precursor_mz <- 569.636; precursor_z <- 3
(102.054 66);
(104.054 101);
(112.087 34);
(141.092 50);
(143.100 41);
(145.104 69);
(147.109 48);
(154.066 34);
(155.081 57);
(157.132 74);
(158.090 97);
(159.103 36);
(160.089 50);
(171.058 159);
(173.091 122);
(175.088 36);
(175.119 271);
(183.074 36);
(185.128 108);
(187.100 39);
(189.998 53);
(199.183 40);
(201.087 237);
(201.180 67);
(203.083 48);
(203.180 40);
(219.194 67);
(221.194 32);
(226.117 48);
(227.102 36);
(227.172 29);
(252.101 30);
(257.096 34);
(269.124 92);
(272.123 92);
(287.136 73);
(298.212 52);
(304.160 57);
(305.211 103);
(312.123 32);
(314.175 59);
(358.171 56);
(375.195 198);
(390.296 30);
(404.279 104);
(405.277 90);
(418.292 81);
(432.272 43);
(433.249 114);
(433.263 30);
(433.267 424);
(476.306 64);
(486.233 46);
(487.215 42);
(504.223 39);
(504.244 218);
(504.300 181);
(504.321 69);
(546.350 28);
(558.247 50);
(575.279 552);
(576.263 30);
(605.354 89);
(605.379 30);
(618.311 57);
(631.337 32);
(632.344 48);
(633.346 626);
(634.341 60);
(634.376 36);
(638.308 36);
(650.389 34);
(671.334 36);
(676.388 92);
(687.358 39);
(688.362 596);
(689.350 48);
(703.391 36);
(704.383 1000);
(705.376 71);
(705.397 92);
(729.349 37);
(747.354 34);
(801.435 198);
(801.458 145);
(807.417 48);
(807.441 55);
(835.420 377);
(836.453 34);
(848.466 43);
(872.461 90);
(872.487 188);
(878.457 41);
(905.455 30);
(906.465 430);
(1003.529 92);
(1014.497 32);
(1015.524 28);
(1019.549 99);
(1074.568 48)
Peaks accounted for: Imm-E at 102.054; Imm-M at 104.054; Imm-R-NH3 at 112.087; internal AL-CO at 157.132; y1-NH3 at 158.090; internal AE-CO at 173.091; internal AM-CO at 175.088; y1 at 175.119; internal AE-H2O at 183.074; internal AL at 185.128; internal AE at 201.087; internal AM at 203.083; internal AEA at 272.123; y2-NH3 at 287.136; internal ALL at 298.212; y2 at 304.160; whole tag at 305.211; y3-NH3 at 358.171; y3 at 375.195; a1 at 405.277; b1 at 433.267; a2 at 476.306; y4-H2O at 486.233; y4-NH3 at 487.215; y4 at 504.244; b2 at 504.300; y5-NH3 at 558.247; y5 at 575.279; a3 at 605.354; b3 at 633.346; y6-NH3 at 671.334; a4 at 676.388; b4-NH3 at 687.358; y6 at 688.362; b4 at 704.383; y7 at 801.435; b5 at 835.420; y8 at 872.487; b6 at 906.465; y9 at 1003.529; b7 at 1019.549; y10 at 1074.568
Leading candidate: (itraq8)-QAEAMALLAEAER
Match confidence: 0.99
PTMs: an iTRAQ 8-plex tag on the N-terminus | Elemental formula: C65[13C]7H123N20[15N]O24S | Explained intensity: 71% | Bonds covered: 12 of 12 | From protein: Alpha-soluble NSF attachment protein (Napa, Q9DB05) | Protein's organism: Mus musculus

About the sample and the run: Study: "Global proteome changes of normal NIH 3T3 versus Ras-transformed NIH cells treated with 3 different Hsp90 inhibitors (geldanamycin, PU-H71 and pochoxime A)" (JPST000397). The analysed material came from Mus musculus. Proteolytic enzyme: trypsin. Data were collected on TripleTOF 5600.